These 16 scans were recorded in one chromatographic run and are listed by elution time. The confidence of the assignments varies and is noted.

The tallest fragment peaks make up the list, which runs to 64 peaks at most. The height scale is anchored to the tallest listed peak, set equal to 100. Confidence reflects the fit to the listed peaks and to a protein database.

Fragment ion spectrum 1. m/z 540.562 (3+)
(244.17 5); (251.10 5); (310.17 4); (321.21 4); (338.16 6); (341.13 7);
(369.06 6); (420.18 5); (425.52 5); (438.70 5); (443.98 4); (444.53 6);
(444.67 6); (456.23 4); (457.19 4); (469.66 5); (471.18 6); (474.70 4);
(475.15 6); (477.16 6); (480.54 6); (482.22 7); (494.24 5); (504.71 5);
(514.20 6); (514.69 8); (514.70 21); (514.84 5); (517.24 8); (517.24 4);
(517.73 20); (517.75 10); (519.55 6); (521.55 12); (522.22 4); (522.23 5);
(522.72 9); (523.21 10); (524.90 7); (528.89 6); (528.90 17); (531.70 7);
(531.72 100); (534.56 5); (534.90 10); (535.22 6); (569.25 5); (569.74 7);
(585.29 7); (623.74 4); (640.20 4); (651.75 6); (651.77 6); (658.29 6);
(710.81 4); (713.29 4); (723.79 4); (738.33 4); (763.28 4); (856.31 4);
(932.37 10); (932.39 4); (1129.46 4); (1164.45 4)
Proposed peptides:
1. GSGSGHSSSYEQHGSR | 0.65
Peak identities: [(438.70, "y7++"), (456.23, "y4"), (482.22, "y8++"), (521.55, "y15+++"), (534.56, "precursor-H2O+++"), (569.25, "y10++"), (1164.45, "b12")]

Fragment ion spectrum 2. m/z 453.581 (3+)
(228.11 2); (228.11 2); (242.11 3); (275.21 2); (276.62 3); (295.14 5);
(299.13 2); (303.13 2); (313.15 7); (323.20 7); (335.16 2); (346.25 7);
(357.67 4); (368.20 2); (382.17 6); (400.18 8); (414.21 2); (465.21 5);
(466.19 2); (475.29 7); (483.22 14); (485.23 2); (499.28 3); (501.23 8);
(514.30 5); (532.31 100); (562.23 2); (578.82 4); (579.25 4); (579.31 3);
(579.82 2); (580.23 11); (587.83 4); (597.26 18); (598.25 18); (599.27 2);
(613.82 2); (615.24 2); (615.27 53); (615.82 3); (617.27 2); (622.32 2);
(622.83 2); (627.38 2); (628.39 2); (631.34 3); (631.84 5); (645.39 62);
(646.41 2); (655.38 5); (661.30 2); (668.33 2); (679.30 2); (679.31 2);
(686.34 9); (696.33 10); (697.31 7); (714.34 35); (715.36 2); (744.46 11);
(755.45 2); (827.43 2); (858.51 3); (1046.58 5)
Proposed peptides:
1. PSQSTNVLGEAKK | 0.99
Chemical formula: C57H99N17O21
Share of listed intensity explained: 82%
Peak identities: [(275.21, "y2"), (295.14, "b3-H2O"), (303.13, "internal SQS"), (313.15, "b3"), (323.20, "y6++"), (346.25, "y3"), (382.17, "b4-H2O"), (400.18, "b4"), (475.29, "y4"), (483.22, "b5-H2O"), (501.23, "b5"), (514.30, "y5-H2O"), (532.31, "y5"), (578.82, "y11-H2O++"), (579.31, "y11-NH3++"), (587.83, "y11++"), (597.26, "b6-H2O"), (598.25, "b6-NH3"), (615.27, "b6"), (622.83, "y12-NH3++"), (627.38, "y6-H2O"), (631.34, "y12++"), (645.39, "y6"), (686.34, "a7"), (696.33, "b7-H2O"), (697.31, "b7-NH3"), (714.34, "b7"), (744.46, "y7"), (827.43, "b8"), (858.51, "y8"), (1046.58, "y10")]

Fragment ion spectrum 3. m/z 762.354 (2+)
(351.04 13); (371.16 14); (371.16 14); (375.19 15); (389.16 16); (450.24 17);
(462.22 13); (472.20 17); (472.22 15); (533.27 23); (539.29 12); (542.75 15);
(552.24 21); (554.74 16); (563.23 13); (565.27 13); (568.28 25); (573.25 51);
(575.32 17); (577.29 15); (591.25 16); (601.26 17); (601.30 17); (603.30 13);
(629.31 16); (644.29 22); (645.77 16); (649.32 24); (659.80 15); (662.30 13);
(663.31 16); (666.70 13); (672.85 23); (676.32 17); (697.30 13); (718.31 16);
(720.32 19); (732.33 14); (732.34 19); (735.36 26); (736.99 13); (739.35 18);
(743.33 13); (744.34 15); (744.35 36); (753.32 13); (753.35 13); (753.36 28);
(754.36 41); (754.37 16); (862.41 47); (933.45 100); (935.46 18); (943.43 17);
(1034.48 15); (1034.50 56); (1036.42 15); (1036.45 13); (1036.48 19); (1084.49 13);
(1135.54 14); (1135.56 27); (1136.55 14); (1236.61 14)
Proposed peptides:
1. GETTTTAVDAETAEK | 0.40
Peak identities: [(371.16, "b4-H2O"), (389.16, "b4"), (472.20, "b5-H2O"), (568.28, "y11++"), (573.25, "b6-H2O"), (577.29, "y5"), (591.25, "b6"), (644.29, "b7-H2O"), (662.30, "b7"), (753.36, "precursor-H2O++"), (862.41, "y8"), (933.45, "y9"), (1034.50, "y10"), (1135.54, "y11"), (1136.55, "y11 isotope"), (1236.61, "y12")]

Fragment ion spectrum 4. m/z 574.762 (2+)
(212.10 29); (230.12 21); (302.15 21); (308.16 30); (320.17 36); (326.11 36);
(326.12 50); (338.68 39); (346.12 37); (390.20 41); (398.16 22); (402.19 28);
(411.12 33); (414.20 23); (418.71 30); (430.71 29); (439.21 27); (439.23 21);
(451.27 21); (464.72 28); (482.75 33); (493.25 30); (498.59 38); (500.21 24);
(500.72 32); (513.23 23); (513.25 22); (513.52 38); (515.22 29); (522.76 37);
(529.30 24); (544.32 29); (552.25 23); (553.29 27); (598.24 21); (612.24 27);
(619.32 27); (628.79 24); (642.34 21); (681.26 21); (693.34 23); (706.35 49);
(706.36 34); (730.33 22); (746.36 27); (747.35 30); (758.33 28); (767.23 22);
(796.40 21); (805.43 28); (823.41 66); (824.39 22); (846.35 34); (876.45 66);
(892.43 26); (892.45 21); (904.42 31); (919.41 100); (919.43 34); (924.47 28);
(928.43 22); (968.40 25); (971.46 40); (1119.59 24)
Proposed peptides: unassigned

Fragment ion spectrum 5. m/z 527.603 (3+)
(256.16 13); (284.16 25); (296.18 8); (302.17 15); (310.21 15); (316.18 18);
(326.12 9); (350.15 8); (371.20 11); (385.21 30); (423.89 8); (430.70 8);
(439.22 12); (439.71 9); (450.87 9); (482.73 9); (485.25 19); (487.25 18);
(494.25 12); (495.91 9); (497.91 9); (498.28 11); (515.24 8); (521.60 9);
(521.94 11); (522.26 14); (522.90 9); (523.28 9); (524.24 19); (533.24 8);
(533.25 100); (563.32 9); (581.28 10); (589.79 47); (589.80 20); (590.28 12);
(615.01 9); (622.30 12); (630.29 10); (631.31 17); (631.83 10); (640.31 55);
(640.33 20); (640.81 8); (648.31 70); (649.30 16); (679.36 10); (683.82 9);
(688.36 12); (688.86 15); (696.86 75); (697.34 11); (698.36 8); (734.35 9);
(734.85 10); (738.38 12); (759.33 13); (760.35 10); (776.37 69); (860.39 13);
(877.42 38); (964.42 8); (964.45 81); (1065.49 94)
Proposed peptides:
1. STLTLTSTQYNSHK | 0.99
Chemical formula: C67H109N19O25
Share of listed intensity explained: 64%
Peak identities: [(284.16, "b3-H2O"), (302.17, "b3"), (371.20, "y3"), (385.21, "b4-H2O"), (430.70, "y7-NH3++"), (482.73, "y8++"), (485.25, "y4"), (521.60, "precursor-H2O+++"), (533.25, "y9++"), (581.28, "y10-NH3++"), (589.79, "y10++"), (631.31, "y11-H2O++"), (640.31, "y11++"), (648.31, "y5"), (688.36, "y12-NH3++"), (688.86, "y12-NH3++ isotope"), (696.86, "y12++"), (738.38, "y13-H2O++"), (776.37, "y6"), (860.39, "y7-NH3"), (877.42, "y7"), (964.45, "y8"), (1065.49, "y9")]

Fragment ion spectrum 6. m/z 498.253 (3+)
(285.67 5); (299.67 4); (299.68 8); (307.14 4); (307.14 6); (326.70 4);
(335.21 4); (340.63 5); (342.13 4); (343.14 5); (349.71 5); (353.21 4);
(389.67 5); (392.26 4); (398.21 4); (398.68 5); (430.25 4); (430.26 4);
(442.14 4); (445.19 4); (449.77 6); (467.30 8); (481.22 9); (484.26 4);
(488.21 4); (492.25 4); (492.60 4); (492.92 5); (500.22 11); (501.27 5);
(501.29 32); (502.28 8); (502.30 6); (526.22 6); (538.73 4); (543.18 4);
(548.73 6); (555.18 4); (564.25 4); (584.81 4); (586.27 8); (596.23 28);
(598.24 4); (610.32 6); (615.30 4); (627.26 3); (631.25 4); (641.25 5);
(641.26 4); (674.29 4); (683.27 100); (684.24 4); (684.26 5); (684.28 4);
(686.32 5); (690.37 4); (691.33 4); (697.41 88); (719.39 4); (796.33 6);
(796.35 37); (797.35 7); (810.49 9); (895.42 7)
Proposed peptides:
1. C(cam)LK(me)APILSDSSC(cam)K | 0.85
Chemical formula: C62H109N17O21S2
Share of listed intensity explained: 52%
Peak identities: [(307.14, "y2"), (389.67, "y7-H2O++"), (398.68, "y7++"), (481.22, "y4"), (492.25, "precursor-H2O+++"), (584.81, "b11-H2O++"), (596.23, "y5"), (610.32, "y11++"), (683.27, "y6"), (697.41, "b6"), (796.35, "y7"), (810.49, "b7")]

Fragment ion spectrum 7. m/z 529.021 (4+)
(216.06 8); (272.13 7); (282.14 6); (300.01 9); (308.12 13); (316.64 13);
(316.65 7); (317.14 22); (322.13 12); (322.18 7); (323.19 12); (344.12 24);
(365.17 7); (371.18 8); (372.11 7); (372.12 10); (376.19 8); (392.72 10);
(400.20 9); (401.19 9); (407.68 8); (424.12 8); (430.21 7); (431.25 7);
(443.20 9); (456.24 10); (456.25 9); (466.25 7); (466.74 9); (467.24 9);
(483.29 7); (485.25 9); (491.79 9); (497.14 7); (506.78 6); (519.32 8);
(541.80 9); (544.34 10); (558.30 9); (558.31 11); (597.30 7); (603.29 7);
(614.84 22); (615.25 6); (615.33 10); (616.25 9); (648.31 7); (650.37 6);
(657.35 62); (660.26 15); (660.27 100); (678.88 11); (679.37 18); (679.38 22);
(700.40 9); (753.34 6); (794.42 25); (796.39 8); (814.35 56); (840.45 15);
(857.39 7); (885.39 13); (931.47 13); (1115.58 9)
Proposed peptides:
1. RDQN(-nh3)YPGAIAIHHPNVAEK | 0.60
2. RDQ(-nh3)NYPGAIAIHHPNVAEK | 0.15
Peak identities (best match): [(272.13, "b2"), (322.13, "b5-NH3++"), (322.18, "internal AIH"), (407.68, "b7++"), (443.20, "b8++"), (466.25, "y8++"), (558.30, "y10++"), (614.84, "y11++"), (650.37, "y12++"), (657.35, "y6"), (660.27, "b5"), (678.88, "y13++"), (794.42, "y7"), (814.35, "b7"), (857.39, "a8"), (885.39, "b8"), (931.47, "y8"), (1115.58, "y10")]

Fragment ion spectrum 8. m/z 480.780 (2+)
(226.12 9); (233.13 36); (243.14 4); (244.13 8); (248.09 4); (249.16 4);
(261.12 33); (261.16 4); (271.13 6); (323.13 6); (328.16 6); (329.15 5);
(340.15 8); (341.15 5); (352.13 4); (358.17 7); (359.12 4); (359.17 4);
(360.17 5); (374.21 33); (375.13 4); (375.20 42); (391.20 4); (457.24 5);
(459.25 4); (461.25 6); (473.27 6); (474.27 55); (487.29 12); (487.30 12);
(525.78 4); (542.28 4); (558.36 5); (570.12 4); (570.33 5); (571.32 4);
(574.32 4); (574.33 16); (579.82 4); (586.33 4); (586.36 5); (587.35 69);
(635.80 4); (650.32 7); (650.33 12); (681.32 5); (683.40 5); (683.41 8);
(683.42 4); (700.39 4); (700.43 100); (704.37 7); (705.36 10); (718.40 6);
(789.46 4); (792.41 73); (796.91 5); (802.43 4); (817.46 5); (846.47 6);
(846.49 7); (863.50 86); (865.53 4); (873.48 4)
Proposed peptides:
1. PYLIVNNK | 0.99
Chemical formula: C45H73N11O12
Share of listed intensity explained: 62%
Peak identities: [(233.13, "a2"), (244.13, "y2-NH3"), (261.12, "b2"), (261.16, "y2"), (358.17, "y3-NH3"), (374.21, "b3"), (375.20, "y3"), (457.24, "y4-NH3"), (474.27, "y4"), (487.29, "b4"), (558.36, "a5"), (570.33, "y5-NH3"), (586.36, "b5"), (587.35, "y5"), (683.41, "y6-NH3"), (700.43, "y6"), (846.47, "y7-NH3"), (863.50, "y7")]

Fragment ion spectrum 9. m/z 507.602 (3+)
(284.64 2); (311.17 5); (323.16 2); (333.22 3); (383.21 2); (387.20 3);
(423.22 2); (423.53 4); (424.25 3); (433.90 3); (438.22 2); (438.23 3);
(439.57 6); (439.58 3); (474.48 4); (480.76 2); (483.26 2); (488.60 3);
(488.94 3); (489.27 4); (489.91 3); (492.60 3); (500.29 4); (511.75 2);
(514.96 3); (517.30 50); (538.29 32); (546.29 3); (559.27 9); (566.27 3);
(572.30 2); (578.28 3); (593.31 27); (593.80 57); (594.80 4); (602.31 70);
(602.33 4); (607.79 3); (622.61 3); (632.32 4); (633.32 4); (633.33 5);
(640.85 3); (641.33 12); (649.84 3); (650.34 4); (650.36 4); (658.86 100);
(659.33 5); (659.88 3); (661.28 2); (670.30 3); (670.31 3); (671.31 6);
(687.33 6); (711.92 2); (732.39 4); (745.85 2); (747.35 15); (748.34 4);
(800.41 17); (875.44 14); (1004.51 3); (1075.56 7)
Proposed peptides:
1. GFIQSLKDDPSVSK | 0.99
Chemical formula: C67H109N17O23
Share of listed intensity explained: 70%
Peak identities: [(333.22, "y3"), (438.23, "y8++"), (439.57, "y12+++"), (488.60, "y13+++"), (517.30, "y5"), (538.29, "y10++"), (593.31, "y11-H2O++"), (593.80, "y11-NH3++"), (594.80, "b11++"), (602.31, "y11++"), (632.32, "y6"), (649.84, "y12-H2O++"), (650.34, "y12-NH3++"), (658.86, "y12++"), (732.39, "y13++"), (747.35, "y7"), (875.44, "y8"), (1004.51, "b9"), (1075.56, "y10")]

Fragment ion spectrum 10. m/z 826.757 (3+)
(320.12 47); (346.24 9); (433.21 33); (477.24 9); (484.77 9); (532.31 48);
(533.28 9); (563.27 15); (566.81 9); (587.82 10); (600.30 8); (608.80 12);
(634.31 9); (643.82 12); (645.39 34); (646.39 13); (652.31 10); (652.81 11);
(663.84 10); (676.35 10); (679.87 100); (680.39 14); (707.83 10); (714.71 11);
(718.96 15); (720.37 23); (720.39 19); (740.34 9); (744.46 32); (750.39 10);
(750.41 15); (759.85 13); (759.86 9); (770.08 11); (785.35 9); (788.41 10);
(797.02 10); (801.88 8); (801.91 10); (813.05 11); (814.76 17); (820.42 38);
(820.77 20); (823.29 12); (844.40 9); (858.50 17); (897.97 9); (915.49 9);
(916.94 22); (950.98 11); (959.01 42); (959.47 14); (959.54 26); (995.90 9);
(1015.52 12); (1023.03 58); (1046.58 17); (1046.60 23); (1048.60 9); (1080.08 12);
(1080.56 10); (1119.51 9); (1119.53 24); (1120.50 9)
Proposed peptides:
1. N(deam)GFIQSLKDDPSQSTNVLGEAKK isolated at M+1 | 0.90
Chemical formula: C106H173N29O39
Share of listed intensity explained: 55%
Peak identities: [(320.12, "b3"), (346.24, "y3"), (433.21, "b4"), (532.31, "y5"), (587.82, "y11++"), (608.80, "b11++"), (645.39, "y6"), (652.31, "b12++"), (652.81, "b12++ isotope"), (679.87, "y13++"), (707.83, "b13-NH3++"), (744.46, "y7"), (759.86, "b14++"), (820.42, "precursor-H2O+++"), (858.50, "y8"), (915.49, "y17++"), (916.94, "b17++"), (959.01, "y18++"), (959.54, "y9"), (1023.03, "y19++"), (1046.58, "y10"), (1119.53, "b10")]

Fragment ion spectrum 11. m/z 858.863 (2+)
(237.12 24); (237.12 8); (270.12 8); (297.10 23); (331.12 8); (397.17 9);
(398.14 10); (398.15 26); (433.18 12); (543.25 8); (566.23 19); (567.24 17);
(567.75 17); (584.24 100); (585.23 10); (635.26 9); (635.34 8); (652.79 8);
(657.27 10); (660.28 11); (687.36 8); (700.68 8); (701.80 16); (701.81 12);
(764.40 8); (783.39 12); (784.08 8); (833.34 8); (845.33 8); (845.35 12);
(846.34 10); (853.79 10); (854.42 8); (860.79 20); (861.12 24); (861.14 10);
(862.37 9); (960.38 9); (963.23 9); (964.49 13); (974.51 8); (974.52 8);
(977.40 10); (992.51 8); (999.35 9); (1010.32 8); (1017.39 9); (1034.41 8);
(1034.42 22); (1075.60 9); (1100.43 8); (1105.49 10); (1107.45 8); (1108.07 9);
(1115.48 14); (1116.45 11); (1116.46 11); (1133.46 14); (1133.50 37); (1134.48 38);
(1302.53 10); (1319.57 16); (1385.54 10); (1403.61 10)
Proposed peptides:
1. QYANDNGVDGVWTYD | 0.90
Chemical formula: C75H101N19O28
Share of listed intensity explained: 37%
Peak identities: [(398.15, "y3"), (566.23, "y4-H2O"), (584.24, "y4"), (845.35, "b8-NH3"), (862.37, "b8"), (960.38, "b9-NH3"), (977.40, "b9"), (1017.39, "b10-NH3"), (1034.42, "b10"), (1105.49, "a11"), (1115.48, "b11-H2O"), (1116.46, "b11-NH3"), (1133.50, "b11"), (1302.53, "b12-NH3"), (1319.57, "b12"), (1403.61, "b13-NH3")]

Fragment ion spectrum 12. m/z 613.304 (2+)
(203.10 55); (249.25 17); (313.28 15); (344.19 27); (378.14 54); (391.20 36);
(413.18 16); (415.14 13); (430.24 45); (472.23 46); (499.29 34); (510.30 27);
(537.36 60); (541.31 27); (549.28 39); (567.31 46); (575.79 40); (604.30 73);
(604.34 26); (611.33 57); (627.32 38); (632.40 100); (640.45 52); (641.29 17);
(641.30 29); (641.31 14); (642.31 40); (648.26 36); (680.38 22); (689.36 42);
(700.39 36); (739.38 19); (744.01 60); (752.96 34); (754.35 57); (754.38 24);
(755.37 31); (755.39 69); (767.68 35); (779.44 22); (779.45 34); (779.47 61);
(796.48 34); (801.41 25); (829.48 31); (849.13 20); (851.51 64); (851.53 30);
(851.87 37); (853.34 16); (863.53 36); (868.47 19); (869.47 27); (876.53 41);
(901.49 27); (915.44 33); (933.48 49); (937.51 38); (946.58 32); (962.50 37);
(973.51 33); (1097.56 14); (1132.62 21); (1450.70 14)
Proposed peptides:
1. GATEIILDYCK | 0.40
Peak identities: [(413.18, "y3"), (472.23, "b5"), (549.28, "y9++"), (567.31, "b6-H2O"), (575.79, "y10-H2O++"), (604.30, "precursor-H2O++"), (641.30, "y5"), (754.38, "y6"), (1097.56, "y9")]

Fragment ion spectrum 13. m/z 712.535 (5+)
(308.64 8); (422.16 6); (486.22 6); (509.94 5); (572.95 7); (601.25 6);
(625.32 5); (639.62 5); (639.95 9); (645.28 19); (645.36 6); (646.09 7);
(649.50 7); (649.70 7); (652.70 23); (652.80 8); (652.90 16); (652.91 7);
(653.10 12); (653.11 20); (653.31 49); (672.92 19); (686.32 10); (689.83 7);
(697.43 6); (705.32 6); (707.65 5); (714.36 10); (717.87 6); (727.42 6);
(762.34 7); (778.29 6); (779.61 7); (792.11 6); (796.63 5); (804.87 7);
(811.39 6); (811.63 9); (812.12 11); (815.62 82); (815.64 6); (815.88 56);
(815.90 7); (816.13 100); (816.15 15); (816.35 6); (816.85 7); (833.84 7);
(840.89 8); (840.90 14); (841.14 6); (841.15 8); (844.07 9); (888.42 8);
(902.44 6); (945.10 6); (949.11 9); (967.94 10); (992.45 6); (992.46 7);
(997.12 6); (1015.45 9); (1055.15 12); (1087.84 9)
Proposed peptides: not identified

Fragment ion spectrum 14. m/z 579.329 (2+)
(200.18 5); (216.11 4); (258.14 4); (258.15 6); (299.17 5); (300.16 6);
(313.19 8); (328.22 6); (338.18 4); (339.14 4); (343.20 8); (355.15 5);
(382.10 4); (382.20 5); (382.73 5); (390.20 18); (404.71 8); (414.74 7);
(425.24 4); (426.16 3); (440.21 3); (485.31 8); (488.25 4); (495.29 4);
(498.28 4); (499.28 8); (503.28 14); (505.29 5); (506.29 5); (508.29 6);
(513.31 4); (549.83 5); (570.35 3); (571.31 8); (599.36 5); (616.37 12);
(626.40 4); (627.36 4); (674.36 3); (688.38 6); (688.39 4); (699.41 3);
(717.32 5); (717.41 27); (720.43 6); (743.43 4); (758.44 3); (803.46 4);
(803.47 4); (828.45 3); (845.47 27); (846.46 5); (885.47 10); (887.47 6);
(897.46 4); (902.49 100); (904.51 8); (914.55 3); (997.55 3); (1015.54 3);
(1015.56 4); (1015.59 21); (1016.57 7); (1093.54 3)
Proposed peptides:
1. (carb)-VLGQTLLDQK | 0.90
Chemical formula: C50H88N14O17
Share of listed intensity explained: 51%
Peak identities: [(258.15, "y2-NH3"), (299.17, "internal LGQ"), (313.19, "b3"), (328.22, "internal TLL"), (343.20, "internal QTL"), (390.20, "y3"), (499.28, "y9-H2O++"), (503.28, "y4"), (508.29, "y9++"), (616.37, "y5"), (717.41, "y6"), (828.45, "y7-NH3"), (845.47, "y7"), (885.47, "y8-NH3"), (902.49, "y8")]

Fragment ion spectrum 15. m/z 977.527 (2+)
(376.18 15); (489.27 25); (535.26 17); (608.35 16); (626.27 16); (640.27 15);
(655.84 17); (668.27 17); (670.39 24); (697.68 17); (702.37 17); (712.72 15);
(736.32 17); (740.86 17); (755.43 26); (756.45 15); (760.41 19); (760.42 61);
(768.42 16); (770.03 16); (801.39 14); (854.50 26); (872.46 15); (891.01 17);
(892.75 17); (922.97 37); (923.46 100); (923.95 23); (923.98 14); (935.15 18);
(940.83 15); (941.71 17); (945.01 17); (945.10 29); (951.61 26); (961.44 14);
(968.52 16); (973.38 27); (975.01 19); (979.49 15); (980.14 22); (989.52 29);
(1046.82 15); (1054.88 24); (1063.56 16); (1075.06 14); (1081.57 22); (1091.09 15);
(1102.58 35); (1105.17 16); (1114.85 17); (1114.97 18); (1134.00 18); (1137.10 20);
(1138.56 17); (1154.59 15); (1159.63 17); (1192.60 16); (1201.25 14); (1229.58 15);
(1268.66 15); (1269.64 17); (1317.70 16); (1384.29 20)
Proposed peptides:
1. LFDIFGTGITQPQSSITK isolated at M+1 | 0.80
Peak identities: [(376.18, "b3"), (489.27, "b4"), (760.42, "y7"), (968.52, "precursor-NH3++"), (989.52, "y9"), (1159.63, "y11"), (1317.70, "y13")]

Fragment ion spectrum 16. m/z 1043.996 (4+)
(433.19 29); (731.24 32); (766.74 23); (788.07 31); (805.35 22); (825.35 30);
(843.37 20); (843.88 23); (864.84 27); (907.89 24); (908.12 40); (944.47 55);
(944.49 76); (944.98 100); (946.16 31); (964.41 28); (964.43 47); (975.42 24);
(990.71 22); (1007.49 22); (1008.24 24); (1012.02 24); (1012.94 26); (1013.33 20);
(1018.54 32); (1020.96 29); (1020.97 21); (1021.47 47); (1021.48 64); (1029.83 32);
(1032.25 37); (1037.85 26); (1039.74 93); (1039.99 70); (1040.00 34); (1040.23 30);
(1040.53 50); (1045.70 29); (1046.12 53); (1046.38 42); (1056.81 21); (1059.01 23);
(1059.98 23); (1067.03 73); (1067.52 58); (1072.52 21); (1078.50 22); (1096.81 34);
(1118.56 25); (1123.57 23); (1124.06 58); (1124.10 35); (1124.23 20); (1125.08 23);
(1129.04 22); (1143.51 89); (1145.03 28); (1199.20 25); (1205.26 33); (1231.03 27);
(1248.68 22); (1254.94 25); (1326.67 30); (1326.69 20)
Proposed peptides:
1. ADN(deam)NFNKEQQNAFYEILNMPNLNEEQRN(deam)GFIQSLK | 0.10
2. ADNN(deam)FNKEQQNAFYEILNMPNLNEEQRN(deam)GFIQSLK | 0.10
3. ADNNFN(deam)KEQQNAFYEILNMPNLNEEQRN(deam)GFIQSLK | 0.05
Peak identities (best match): [(805.35, "b7"), (843.37, "b14++"), (843.88, "b14++ isotope"), (907.89, "b15++"), (944.47, "y16++"), (944.98, "y16++ isotope"), (964.43, "b16++"), (1020.97, "b17++"), (1021.47, "b17++ isotope"), (1037.85, "y26+++"), (1039.74, "precursor-NH3++++"), (1039.99, "precursor-NH3++++ isotope"), (1040.00, "precursor-NH3++++ isotope"), (1067.03, "y18++"), (1123.57, "y19++"), (1143.51, "b19++")]

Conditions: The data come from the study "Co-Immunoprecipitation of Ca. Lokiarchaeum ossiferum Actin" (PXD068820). Sampled organism(s): Candidatus Lokiarchaeum ossiferum. Recorded for this sample: material: formaldehyde-crosslinked cell lysate; treatment: anti-Lokiactin antibody pull-down; extract: immunoprecipitation, on-bead digest. Enzymatic digestion was performed using trypsin. Analysis was carried out on timsTOF HT.